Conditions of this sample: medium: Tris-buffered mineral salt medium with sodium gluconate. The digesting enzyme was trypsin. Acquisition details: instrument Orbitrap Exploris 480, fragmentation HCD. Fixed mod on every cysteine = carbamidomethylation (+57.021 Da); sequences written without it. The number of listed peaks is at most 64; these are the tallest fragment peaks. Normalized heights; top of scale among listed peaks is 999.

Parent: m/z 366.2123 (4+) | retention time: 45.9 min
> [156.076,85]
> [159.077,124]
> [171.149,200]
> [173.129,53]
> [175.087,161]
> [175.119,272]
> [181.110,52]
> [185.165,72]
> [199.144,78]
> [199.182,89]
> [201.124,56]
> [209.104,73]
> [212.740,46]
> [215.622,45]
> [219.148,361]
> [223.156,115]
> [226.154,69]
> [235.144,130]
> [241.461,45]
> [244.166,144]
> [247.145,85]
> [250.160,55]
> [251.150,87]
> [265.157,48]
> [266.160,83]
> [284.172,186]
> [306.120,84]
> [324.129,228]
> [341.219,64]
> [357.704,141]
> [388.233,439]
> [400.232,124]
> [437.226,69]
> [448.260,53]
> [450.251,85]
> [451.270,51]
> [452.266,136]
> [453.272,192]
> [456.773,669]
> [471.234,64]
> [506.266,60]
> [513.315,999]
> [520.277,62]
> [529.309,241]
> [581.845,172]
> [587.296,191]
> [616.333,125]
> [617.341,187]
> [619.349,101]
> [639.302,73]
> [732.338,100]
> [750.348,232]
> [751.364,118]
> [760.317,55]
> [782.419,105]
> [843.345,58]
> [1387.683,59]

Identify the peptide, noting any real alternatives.
IDAHLLNRPGVTR
Est. probability: 0.99

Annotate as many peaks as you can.
ion	m/z
y1	175.119
y5	529.309
y5++	265.157
y7++	400.232
y8++	456.773
y9++	513.315
y10++	581.845
y10+++	388.233
y12+++	450.251
y7-NH3	782.419
y8-NH3++	448.260
a2	201.124
int. AH-CO	181.110
int. AH	209.104
int. HL-CO	223.156
int. HL	251.150
int. DAH	324.129
int. LLN	341.219

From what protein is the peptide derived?
ATP phosphoribosyltransferase regulatory subunit (hisZ, Q1LLK0), residues 89 to 101.